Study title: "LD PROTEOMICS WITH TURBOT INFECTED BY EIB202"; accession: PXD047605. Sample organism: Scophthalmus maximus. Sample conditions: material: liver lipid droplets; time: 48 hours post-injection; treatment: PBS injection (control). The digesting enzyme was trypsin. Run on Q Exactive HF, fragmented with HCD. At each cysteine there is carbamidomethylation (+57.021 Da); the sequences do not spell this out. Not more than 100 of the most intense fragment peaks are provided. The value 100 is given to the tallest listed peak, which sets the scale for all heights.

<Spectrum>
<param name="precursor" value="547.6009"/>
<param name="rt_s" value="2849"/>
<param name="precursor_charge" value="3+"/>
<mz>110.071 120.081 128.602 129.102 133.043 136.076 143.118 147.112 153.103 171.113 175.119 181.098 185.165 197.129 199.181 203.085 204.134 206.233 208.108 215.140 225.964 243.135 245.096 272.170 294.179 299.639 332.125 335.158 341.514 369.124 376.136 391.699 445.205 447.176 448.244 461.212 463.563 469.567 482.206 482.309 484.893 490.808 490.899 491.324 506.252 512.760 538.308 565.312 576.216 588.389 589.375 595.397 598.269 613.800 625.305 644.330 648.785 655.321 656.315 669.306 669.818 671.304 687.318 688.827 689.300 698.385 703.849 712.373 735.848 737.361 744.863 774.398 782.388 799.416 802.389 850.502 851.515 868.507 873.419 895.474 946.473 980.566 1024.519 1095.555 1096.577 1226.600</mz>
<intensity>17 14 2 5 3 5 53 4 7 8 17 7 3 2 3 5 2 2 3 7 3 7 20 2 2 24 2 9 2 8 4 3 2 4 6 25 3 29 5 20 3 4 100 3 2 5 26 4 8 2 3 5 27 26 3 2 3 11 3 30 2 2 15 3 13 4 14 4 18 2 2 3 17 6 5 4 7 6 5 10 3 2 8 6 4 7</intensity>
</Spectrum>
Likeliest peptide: GLPM(+15.99)MAELLAHGNDR
Confidence: 0.99
PTMs: oxidation on M4 | Chemical formula: C68H113N21O22S2 | Theoretical neutral mass: 1639.7810 Da | Error: -0.1 ppm | Intensity explained: 67% | Cleavages seen: 11 of 14 | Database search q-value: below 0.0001 | Observed mass: 1639.781 Da | Residues whose order the peaks leave open: G1-L2, G12-D14
Peak labels:
175.119: y1
461.212: y4
598.269: y5
299.639: y5²⁺
669.306: y6
335.158: y6²⁺
782.388: y7
391.699: y7²⁺
895.474: y8
448.244: y8²⁺
1024.519: y9
512.760: y9²⁺
1095.555: y10
1226.600: y11
613.800: y11²⁺
687.318: y12²⁺
735.848: y13²⁺
490.899: y13³⁺
171.113: b2
655.321: y12-CH4SO²⁺
703.849: y13-CH4SO²⁺
153.103: b2-H2O
143.118: a2
203.085: MA internal
215.140: EL-CO internal
243.135: EL internal
245.096: PM(+15.99) internal
332.125: MAE internal
376.136: PM(+15.99)M internal
447.176: PM(+15.99)MA internal
576.216: PM(+15.99)MAE internal
689.300: PM(+15.99)MAEL internal
110.071: imm H